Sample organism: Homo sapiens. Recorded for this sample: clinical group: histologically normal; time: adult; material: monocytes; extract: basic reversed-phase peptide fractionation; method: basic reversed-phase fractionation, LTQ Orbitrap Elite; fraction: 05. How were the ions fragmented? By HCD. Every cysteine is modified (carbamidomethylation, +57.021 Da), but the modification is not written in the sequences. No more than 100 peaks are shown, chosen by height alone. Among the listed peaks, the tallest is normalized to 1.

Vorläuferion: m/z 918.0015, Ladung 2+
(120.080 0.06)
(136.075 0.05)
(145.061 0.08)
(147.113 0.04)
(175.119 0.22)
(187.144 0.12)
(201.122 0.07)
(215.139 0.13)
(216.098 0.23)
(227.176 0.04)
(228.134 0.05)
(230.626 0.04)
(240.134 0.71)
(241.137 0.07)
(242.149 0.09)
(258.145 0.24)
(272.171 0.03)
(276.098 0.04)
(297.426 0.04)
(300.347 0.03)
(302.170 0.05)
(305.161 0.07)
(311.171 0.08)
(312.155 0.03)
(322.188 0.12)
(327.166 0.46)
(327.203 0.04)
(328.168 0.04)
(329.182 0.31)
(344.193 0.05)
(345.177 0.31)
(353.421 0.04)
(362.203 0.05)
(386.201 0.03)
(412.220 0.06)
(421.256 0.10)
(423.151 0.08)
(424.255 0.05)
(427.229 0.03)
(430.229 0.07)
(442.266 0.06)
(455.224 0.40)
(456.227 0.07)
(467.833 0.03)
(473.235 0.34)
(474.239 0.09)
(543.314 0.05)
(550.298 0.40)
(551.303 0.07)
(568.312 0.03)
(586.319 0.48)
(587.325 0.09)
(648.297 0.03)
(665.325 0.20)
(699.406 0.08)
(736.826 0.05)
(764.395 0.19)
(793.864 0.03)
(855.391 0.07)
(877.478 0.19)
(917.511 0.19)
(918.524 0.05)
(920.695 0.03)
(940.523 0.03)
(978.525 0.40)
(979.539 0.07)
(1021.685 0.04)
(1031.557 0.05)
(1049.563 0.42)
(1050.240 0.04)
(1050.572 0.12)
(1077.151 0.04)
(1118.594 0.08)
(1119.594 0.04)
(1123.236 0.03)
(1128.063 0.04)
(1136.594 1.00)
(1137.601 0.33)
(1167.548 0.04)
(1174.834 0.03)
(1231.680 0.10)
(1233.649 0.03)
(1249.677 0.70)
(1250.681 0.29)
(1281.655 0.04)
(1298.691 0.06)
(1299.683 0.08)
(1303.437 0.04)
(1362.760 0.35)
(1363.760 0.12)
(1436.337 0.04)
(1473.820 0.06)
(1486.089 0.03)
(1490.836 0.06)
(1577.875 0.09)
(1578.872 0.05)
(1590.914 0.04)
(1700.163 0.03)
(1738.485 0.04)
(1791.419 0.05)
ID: [Carbamyl]-TISQLLSATLVDEVFR, confident
Modifications: carbamylation on the N-terminus
Molecular formula: C81H135N21O27
Theoretical neutral mass: 1833.9836 Da
Precursor error: +2.6 ppm
Matched intensity: 79%
Backbone bonds with an ion: 15 of 15
Source protein: Replication protein A 32 kDa subunit (RPA2, P15927)
Organism: Homo sapiens
Neutral mass: 1833.988 Da
Ions assigned: {"120.080": "imm(F)", "145.061": "b1", "175.119": "y1", "187.144": "internal TL-28", "201.122": "internal IS", "215.139": "internal TL", "216.098": "internal SQ", "227.176": "internal LL", "240.134": "b2-18", "241.137": "b2-18 iso1", "242.149": "internal QL", "258.145": "b2", "305.161": "y2-17", "311.171": "internal ISQ-18", "322.188": "y2", "327.166": "b3-18", "328.168": "b3-18 iso1", "329.182": "internal ISQ", "345.177": "b3", "421.256": "y3", "442.266": "internal ISQL", "455.224": "b4-18", "456.227": "b4-18 iso1", "473.235": "b4", "474.239": "b4 iso1", "550.298": "y4", "551.303": "y4 iso1", "568.312": "b5-18", "586.319": "b5", "587.325": "b5 iso1", "648.297": "y5-17", "665.325": "y5", "699.406": "b6", "764.395": "y6", "877.478": "y7", "978.525": "y8", "1031.557": "y9-18", "1049.563": "y9", "1050.572": "y9 iso1", "1136.594": "y10", "1137.601": "y10 iso1", "1249.677": "y11", "1250.681": "y11 iso1", "1362.760": "y12", "1363.760": "y12 iso1"}